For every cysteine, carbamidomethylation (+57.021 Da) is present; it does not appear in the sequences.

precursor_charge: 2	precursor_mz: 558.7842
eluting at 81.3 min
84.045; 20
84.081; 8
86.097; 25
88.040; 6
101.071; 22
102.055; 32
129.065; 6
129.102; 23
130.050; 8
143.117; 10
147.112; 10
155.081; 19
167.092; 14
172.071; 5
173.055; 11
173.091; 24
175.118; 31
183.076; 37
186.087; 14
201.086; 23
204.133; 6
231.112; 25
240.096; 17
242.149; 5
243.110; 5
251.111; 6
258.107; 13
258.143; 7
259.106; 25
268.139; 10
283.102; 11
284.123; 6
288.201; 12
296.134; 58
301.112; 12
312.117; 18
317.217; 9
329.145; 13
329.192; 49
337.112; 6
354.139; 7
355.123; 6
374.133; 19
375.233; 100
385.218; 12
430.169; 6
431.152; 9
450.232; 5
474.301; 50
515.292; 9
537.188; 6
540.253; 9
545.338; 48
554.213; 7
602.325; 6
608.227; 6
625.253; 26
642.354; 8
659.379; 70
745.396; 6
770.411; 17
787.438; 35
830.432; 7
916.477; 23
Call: EAEQNAVSLR [high, 99%]
Modified residues: none
Chemical formula: C45H77N15O18
Monoisotopic mass: 1115.5571 Da
Bond coverage: 8 of 9
Neutral mass: 1115.554 Da
Peak labels:
m/z 84.05: immonium E-H2O
m/z 86.10: immonium L/I
m/z 101.07: immonium Q
m/z 102.06: a1
m/z 173.09: a2
m/z 175.12: y1
m/z 183.08: b2-H2O
m/z 186.09: int. NA
m/z 201.09: b2
m/z 240.10: int. EQ-H2O
m/z 258.11: int. EQ
m/z 258.14: int. AVS
m/z 288.20: y2
m/z 312.12: b3-H2O
m/z 329.15: int. AEQ
m/z 375.23: y3
m/z 385.22: y7-H2O^2
m/z 450.23: y8-NH3^2
m/z 474.30: y4
m/z 545.34: y5
m/z 554.21: b5-H2O
m/z 625.25: b6-H2O
m/z 642.35: y6-NH3
m/z 659.38: y6
m/z 770.41: y7-NH3
m/z 787.44: y7
m/z 916.48: y8

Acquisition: Sample conditions: organism: Synechococcus; treatment: cyanophage infection. The digesting enzyme was trypsin. Spectra were recorded on Q Exactive using HCD fragmentation.